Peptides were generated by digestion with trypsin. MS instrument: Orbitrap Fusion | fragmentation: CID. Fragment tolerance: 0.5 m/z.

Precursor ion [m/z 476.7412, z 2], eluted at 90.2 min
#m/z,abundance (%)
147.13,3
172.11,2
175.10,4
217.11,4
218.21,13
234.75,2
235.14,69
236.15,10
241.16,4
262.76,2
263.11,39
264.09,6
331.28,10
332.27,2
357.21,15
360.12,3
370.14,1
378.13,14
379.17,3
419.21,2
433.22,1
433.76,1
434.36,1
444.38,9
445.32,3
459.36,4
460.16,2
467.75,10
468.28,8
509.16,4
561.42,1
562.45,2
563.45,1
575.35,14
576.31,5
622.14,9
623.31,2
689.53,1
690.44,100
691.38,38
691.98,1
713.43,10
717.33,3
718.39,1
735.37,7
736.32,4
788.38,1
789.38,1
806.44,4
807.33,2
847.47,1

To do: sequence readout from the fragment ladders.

Charge 2+ and m/z 476.7412 put the neutral mass of the precursor at 951.468 Da.

y series | from C-terminus | start H2O + H+ (19.018):
y1 147.13: +128.11 = K/Q
y2 218.21: +71.08 = A
y3 331.28: +113.07 = L/I
y4 444.38: +113.10 = L/I
y5 575.35: +130.97 = M
y6 690.44: +115.09 = D
Delta mass, final y ion to intact peptide (MH+): 262.04 = a gap (could be D + F, or D + M(+15.99), or M + M, or V + Y, in either order)

b ladder (N-terminus first), start = proton (1.007):
b2 263.11: +262.10 = a gap (could be D + F, or D + M(+15.99), or M + M, or V + Y, in either order)
b3 378.13: +115.02 = D
b4 509.16: +131.03 = M
b5 622.14: +112.98 = L/I
b6 735.37: +113.23 = L/I
b7 806.44: +71.07 = A
From the final b ion to the whole peptide (MH+ minus water): 128.02 = K/Q

These steps get as far as [262.10]DMLLA(K/Q), leaving the gaps open. L stands for leucine or isoleucine, which have the same mass.

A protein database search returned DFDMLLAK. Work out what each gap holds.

The gap of 262.10 is DF, calculated 262.095.
Calculated mass 951.474 Da; observed 951.468 Da.

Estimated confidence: 0.99
Peak labels: 147.13 [y1], 218.21 [y2], 331.28 [y3], 444.38 [y4], 575.35 [y5], 690.44 [y6], 263.11 [b2], 378.13 [b3], 509.16 [b4], 622.14 [b5], 735.37 [b6], 806.44 [b7], 360.12 [b3-H2O], 717.33 [b6-H2O], 235.14 [a2], 467.75 [precursor-H2O++], 379.17 [b3 13C], 445.32 [y4 13C], 576.31 [y5 13C], 623.31 [b5 13C], 691.38 [y6 13C], 718.39 [b6-H2O 13C], 736.32 [b6 13C], 807.33 [b7 13C]